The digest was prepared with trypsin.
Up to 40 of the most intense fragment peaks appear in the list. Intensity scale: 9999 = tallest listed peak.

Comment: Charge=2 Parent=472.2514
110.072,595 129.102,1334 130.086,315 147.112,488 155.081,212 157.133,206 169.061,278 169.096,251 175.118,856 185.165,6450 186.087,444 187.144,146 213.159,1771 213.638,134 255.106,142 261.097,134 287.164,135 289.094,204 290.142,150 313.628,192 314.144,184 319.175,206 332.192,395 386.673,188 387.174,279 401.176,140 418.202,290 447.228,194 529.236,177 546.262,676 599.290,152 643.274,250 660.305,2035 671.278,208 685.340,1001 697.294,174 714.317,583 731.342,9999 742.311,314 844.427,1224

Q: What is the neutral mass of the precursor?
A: Neutral mass = 2 × (m/z − 1.00728) = 942.488 Da.

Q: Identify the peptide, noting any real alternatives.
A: VIANQQS(fo)R
Confidence: strong

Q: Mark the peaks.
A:
175.118: y1
290.142: y2
418.202: y3
546.262: y4
660.305: y5
731.342: y6
844.427: y7
213.159: b2
401.176: y3-NH3
529.236: y4-NH3
643.274: y5-NH3
714.317: y6-NH3
185.165: a2
186.087: int(AN)
314.144: int(ANQ)

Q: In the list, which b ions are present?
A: b2.

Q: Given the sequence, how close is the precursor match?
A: The error is 0.0 ppm, given a calculated m/z of 472.2514.